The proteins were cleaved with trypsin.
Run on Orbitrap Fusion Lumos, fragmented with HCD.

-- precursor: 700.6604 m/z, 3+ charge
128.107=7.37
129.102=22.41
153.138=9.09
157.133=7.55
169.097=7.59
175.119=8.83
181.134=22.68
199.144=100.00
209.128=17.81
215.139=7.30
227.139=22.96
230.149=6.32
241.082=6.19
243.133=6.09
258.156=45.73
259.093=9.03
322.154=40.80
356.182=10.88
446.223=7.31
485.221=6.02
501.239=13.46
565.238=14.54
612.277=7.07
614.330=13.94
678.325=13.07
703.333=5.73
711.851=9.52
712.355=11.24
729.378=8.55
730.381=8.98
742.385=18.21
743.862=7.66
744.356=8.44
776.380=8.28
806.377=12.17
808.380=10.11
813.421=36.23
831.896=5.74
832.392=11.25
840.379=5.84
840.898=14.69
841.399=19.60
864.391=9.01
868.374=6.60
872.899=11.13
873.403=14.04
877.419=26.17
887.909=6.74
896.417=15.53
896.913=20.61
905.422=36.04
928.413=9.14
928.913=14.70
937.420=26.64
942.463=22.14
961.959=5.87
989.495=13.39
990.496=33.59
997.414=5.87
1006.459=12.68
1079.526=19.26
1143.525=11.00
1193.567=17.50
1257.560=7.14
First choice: [Acetyl]-ALEEETKNHEAQIQDM[Oxidation]R [85%]
Modifications: acetylation on the N-terminus and oxidation on M16
Precursor mass error: +0.2 ppm
Share of listed intensity explained: 72%
Cleavages seen: 14 of 16
Precursor neutral mass: 2098.959 Da
Stretches of unproven order: A1-L2, T6-K7
Peak annotations: y(1) +R at 175.119, y(2) +M[Oxidation] at 322.154, y(4) +QD at 565.238, y(5) +I at 678.325, y(6) +Q at 806.377, y(7) +A at 877.419, y(8) +E at 1006.459, y(9) +H at 1143.525, y(10) +N at 1257.560, y(12)++ +TK at 743.862, y(13)++ +E at 808.380, y(14)++ +E at 872.899, y(15)++ +E at 937.420, b(2) +[Acetyl]-AL at 227.139, b(3) +E at 356.182, b(4) +E at 485.221, b(10)++ at 612.277, b(14)++ at 832.392, y(2)-CH4SO at 258.156, y(4)-CH4SO at 501.239, y(6)-CH4SO at 742.385, y(7)-CH4SO at 813.421, y(8)-CH4SO at 942.463, y(9)-CH4SO at 1079.526, y(10)-CH4SO at 1193.567, y(13)-CH4SO++ at 776.380, y(14)-CH4SO++ at 840.898, y(14)-NH3++ at 864.391, y(15)-CH4SO++ at 905.422, y(15)-H2O++ at 928.413, y(15)-NH3++ at 928.913, b(2)-H2O at 209.128, a(2) at 199.144, int(LE-CO) at 215.139, int(TK) at 230.149, int(EE-H2O) at 241.082, int(LE) at 243.133, int(EE) at 259.093, y(14)-CH4SO++ isotope at 841.399, y(14)++ isotope at 873.403